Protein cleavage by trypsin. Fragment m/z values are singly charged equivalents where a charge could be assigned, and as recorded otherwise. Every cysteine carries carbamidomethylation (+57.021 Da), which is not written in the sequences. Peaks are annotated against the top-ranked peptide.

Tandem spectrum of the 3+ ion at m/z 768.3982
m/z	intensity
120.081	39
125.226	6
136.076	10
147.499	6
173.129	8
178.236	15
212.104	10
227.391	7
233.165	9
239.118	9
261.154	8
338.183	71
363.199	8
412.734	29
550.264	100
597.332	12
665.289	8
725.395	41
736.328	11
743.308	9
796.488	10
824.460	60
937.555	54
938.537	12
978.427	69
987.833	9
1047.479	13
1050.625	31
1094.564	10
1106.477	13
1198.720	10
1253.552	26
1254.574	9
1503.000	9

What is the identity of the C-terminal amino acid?
Arginine, R.

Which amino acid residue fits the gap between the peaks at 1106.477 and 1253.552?
Measured gap 147.075 versus residue mass 147.068: a match to phenylalanine (F).

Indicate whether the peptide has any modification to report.
None to report.

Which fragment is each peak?
  338.183 y2 +YR
  550.264 y4 +PD
  665.289 y5 +D
  736.328 y6 +A
  978.427 y9 +GNA
  1106.477 y10 +Q
  1253.552 y11 +F
  597.332 b5
  725.395 b6 +Q
  363.199 b6++
  824.460 b7 +V
  412.734 b7++
  937.555 b8 +I
  1050.625 b9 +L
  120.081 imm(F)
  136.076 imm(Y)

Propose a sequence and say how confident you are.
RETPLQVILFQGNAADPDYR
Confidence: 99%